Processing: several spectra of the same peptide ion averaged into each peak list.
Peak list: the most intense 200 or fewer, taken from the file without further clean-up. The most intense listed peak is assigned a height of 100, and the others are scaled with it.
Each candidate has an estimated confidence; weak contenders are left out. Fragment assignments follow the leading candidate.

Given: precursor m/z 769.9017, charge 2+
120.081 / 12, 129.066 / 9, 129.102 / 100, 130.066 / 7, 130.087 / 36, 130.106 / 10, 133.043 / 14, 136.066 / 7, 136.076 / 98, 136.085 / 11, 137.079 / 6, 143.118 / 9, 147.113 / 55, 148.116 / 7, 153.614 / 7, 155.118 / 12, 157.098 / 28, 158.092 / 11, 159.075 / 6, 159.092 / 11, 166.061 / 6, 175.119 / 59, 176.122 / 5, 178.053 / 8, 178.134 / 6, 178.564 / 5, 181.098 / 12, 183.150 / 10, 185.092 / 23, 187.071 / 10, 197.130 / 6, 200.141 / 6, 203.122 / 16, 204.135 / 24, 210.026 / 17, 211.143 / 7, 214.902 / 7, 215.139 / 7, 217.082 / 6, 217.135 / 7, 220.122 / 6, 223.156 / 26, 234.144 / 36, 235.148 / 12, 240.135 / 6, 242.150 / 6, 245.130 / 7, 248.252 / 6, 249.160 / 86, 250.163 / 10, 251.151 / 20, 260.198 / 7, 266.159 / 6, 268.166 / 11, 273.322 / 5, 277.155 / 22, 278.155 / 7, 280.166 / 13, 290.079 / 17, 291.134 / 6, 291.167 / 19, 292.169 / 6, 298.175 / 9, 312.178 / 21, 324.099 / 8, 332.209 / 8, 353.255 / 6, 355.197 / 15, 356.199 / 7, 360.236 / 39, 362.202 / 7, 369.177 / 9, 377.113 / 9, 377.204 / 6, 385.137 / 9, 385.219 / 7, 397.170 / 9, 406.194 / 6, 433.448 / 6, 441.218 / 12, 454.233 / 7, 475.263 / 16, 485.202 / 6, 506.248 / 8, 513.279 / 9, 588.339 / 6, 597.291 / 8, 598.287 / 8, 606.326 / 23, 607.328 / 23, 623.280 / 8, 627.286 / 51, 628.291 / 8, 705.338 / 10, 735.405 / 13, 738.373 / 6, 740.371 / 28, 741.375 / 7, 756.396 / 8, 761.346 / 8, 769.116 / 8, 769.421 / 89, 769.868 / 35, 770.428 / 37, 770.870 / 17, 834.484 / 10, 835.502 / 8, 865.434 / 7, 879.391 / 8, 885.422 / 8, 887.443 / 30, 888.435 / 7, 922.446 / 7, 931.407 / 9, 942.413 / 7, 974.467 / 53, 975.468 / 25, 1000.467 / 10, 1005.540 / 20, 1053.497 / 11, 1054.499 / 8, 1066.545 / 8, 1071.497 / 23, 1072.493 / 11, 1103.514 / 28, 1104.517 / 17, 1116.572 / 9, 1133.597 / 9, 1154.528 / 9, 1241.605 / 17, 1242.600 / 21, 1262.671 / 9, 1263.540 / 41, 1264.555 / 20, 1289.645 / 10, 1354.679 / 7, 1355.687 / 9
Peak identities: y1+ (175.12), y3+ (360.24), y4+ (475.26), y5+ (588.34), y6+ (735.41), y7+ (834.48), y9+ (1005.54), y10+ (1133.60), y11+ (1262.67), b2+ (277.16), b3+ (406.19), b6+ (705.34), y1-NH3+ (158.09), y10-NH3+ (1116.57), a2+ (249.16), imm F (120.08), imm Y (136.08), imm Y M+1 (137.08), y1+ M+1 (176.12), a2+ M+1 (250.16), b2+ M+1 (278.16), y7+ M+1 (835.50)
Putative peptide: YIEQGNVFLN[+0.9840]GKR
Confidence: secure, 99%
Close rivals: none found
PTMs: deamidation on N10
Species: Escherichia coli
Order not shown by the fragments: Y1-I2, G5-N6, G11-K12

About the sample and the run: Sample organism: Escherichia coli. For these spectra the fragmentation method was HCD.